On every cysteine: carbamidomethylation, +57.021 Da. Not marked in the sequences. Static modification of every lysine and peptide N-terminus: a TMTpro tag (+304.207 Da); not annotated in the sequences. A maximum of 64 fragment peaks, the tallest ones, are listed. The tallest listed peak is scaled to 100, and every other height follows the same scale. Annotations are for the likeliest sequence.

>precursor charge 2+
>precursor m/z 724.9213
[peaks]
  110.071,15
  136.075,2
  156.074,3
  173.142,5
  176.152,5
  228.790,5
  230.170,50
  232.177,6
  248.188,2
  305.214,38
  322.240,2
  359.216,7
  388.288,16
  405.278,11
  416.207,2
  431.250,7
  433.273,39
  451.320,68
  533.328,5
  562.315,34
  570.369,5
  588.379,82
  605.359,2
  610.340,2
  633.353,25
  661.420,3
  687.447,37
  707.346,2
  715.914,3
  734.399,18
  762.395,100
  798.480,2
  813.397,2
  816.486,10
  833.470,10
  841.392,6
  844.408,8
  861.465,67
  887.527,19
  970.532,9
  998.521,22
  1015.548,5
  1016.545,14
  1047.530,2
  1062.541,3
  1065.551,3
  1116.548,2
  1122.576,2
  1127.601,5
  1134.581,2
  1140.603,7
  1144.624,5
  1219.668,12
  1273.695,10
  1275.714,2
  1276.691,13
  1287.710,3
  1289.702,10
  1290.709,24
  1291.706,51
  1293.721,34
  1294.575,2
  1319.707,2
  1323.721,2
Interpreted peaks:
y(1) +K	451.32
y(2) +H	588.38
y(3) +V	687.45
y(4) +E	816.49
y(5) +A	887.53
b(1) +Q	433.27
b(2) +E	562.32
b(3) +A	633.35
b(4) +E	762.40
b(5) +V	861.47
b(6) +H	998.52
y(2)-H2O	570.37
y(4)-H2O	798.48
a(1)	405.28
a(3)	605.36
a(4)	734.40
a(5)	833.47
a(6)	970.53
precursor-H2O²⁺	715.91
immonium H	110.07
cleaved tag	305.21
Assignment: QEAEVHK
Match confidence: 99%
Modified residues: only the fixed ones; Chemical formula: C51[13C]14H107N13[15N]4O19; Monoisotopic mass: 1447.8280 Da; Error: +0.0 ppm; Share of listed intensity explained: 63%; Cleavages seen: 6 of 6; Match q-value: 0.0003; Precursor neutral mass: 1447.828 Da

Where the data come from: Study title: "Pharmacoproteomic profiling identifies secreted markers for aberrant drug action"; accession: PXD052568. The sample comes from Homo sapiens. Recorded for this sample: strain: HepaRG. Peptides were produced with trypsin as the protease.